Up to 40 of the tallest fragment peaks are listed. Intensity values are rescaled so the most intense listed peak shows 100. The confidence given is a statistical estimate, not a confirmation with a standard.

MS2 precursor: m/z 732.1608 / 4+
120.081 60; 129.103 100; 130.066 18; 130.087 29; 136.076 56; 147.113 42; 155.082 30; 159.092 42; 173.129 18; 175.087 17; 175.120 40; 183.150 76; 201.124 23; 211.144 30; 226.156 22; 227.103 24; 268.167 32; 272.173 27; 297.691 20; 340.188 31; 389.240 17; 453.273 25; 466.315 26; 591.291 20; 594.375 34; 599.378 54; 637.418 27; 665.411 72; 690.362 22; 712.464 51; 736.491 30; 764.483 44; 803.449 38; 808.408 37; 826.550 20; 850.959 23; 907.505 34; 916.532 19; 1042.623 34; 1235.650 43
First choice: RIPVQAVWAGW[Oxidation]GHASENPKLPELLLK - 15%; alternatively RIPVQAVW[Oxidation]AGWGHASENPKLPELLLK - 15%; alternatively something else - 70%
Localization is not certain.
Peak identities (first sequence): y1-H2O 129.103; y1-NH3 130.087; y1 147.113; imm W 159.092; b3-H2O 2+ 175.120; b5 2+ 297.691; internal LPE 340.188; internal LPEL 453.273; b4 466.315; b5 594.375; a6 637.418; b6 665.411; y6 712.464; a7 736.491; b7 764.483; b15-NH3 2+ 808.408

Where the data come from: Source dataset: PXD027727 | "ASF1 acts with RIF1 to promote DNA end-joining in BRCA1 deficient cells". The sample derives from Homo sapiens. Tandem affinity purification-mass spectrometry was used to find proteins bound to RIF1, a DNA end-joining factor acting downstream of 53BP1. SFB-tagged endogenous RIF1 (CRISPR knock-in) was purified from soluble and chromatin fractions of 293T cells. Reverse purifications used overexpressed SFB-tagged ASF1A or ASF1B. Protease used: trypsin. The spectra come from Q Exactive HF, and fragmentation was by HCD.